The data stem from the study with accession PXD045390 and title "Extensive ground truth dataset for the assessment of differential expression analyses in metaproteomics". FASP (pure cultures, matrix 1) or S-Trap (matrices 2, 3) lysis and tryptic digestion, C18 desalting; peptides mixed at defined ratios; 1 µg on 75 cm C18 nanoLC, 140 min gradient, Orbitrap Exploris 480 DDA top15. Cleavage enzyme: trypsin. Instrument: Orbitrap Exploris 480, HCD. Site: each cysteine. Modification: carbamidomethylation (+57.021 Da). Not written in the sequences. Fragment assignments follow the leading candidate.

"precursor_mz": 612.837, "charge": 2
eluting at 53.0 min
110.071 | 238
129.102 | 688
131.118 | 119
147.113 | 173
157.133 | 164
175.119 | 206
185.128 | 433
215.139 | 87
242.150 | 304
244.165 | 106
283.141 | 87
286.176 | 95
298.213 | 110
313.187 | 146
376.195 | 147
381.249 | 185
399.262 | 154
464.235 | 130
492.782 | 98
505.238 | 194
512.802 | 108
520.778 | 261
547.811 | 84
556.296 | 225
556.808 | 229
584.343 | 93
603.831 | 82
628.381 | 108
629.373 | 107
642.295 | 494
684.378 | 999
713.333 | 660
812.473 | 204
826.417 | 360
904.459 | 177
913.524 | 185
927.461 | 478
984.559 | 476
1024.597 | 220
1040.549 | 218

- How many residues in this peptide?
  Length: 12 residues.

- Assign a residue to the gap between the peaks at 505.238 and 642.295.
  The spacing comes out at 137.057. That corresponds to histidine (H), residue mass 137.059.

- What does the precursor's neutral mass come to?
  It is 1223.659 Da, since (m/z − 1.00728) × 2 gives that value.

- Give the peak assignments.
  110.07 → immonium H
157.13 → a2
175.12 → y1
185.13 → b2
215.14 → internal LT
286.18 → internal ALT
298.21 → b3
376.20 → y4
381.25 → b4-H2O
399.26 → b4
464.24 → y9 2+
505.24 → y5
520.78 → y10 2+
556.30 → y11 2+
603.83 → parent-H2O 2+
642.30 → y6
713.33 → y7
826.42 → y8
927.46 → y9
1040.55 → y10

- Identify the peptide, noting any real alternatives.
  * IALTLAHEGSGR [0.99]

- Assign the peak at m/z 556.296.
  The identity of the m/z 556.296 peak is y11 2+: the last 11 residues (ALTLAHEGSGR), charge 2+.

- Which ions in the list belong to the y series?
  y1, y4, y5, y6, y7, y8, y9, y10 and y11.

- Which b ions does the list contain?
  b2, b3 and b4.

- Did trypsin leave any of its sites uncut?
  No site was missed.